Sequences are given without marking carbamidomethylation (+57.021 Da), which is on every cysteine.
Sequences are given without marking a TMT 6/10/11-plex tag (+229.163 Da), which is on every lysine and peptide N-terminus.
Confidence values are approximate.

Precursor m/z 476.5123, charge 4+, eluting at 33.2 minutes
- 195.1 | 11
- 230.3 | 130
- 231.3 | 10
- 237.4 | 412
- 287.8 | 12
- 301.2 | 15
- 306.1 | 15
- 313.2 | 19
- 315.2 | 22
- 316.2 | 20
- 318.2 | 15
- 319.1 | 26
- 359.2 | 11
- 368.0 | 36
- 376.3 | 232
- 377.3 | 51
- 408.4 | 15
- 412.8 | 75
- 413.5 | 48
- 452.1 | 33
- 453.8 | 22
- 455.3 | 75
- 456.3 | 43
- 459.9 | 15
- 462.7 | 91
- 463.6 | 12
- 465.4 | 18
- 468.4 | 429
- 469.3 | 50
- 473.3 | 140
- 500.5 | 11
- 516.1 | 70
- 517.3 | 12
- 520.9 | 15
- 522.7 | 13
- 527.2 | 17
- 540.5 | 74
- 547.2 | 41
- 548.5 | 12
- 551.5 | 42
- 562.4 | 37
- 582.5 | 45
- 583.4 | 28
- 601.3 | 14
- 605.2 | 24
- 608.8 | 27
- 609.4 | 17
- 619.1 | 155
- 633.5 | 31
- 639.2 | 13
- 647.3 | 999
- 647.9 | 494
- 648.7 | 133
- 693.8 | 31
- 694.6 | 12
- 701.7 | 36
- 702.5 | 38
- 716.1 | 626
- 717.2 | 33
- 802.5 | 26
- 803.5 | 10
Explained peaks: nothing assigned
ID: unassigned
Precursor neutral mass: 1902.020 Da

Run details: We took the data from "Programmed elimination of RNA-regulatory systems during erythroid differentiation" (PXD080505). Species listed for the study: Homo sapiens and Mus musculus. The sample: material: sorted blood reticulocytes; method: TMT multiplexed, SPS-MS3 with FAIMS; fraction: BPRP fraction 10. Proteins were cut into peptides with trypsin. Fragmentation by CID. Fragment tolerance: 0.5 m/z.